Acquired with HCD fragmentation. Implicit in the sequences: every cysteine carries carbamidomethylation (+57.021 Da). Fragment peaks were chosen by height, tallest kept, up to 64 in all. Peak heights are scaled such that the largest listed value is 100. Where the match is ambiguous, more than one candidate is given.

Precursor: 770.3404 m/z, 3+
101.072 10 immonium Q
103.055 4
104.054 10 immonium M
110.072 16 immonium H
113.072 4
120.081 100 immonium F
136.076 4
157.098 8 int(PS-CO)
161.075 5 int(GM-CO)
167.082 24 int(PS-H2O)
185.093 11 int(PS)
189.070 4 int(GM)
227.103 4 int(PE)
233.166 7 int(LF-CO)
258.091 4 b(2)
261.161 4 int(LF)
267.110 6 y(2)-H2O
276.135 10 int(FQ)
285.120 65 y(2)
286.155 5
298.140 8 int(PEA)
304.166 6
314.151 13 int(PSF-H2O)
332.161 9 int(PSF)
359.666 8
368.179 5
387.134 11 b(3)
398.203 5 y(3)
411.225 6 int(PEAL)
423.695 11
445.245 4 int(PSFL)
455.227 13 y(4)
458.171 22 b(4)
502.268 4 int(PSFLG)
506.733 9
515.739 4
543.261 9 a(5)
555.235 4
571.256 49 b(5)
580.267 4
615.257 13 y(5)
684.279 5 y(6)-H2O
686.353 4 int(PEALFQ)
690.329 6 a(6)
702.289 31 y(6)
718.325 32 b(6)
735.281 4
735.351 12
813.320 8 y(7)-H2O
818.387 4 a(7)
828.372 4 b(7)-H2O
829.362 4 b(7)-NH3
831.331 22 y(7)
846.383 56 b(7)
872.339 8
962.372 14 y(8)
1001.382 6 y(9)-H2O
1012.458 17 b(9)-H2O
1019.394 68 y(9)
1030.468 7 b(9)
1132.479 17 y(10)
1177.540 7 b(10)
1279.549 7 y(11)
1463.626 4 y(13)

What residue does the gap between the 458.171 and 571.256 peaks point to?
The gap equals 113.085 and corresponds to leucine or isoleucine (L/I), which has a residue mass of 113.084.

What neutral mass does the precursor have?
Mass (neutral) 2307.999 Da, computed as (m/z − 1.00728) × 3.

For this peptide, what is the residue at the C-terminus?
That is glutamate (E).

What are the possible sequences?
CPEALFQPSFLGMESCGIHE
Match probability: 0.98

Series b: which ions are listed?
b2, b3, b4, b5, b6, b7, b9 and b10.

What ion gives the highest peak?
m/z 120.081: immonium F, the immonium ion of phenylalanine.

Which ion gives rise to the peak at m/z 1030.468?
Peak m/z 1030.468 -> b(9): the first 9 residues (CPEALFQPS), charge 1+.